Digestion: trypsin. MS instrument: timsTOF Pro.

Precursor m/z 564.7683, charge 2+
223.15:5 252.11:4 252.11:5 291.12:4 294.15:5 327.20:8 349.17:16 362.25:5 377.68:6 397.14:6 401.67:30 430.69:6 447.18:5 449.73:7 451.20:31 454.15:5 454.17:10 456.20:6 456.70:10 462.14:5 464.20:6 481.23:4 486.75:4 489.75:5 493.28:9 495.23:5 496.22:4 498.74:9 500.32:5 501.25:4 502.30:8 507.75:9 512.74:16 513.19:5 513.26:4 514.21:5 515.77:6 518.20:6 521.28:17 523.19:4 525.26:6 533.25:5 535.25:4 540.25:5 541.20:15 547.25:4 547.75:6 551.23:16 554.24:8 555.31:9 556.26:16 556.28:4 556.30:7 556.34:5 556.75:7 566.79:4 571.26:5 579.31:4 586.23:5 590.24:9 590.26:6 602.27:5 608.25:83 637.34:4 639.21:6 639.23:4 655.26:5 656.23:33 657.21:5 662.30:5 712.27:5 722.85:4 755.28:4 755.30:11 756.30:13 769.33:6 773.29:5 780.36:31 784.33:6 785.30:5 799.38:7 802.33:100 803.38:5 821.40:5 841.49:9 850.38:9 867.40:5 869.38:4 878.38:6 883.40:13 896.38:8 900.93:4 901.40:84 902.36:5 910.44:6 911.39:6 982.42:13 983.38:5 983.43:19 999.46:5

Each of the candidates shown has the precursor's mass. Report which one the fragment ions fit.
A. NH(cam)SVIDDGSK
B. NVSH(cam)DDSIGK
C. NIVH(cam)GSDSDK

Best fit: C
Count the b and y ions that match: 3 for A, 3 for B and 14 for C.

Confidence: strong
Identified fragments:
327.20,b3
349.17,y3
401.67,y7^2
447.18,y4-NH3
451.20,y8^2
454.17,H(cam)GSD internal
464.20,y4
498.74,y9-H2O^2
507.75,y9^2
521.28,b4
551.23,y5
556.26,precursor-NH3^2
590.24,y6-H2O
608.25,y6
780.36,b7
785.30,y7-NH3
802.33,y7
850.38,b8-NH3
867.40,b8
883.40,y8-H2O
901.40,y8
982.42,b9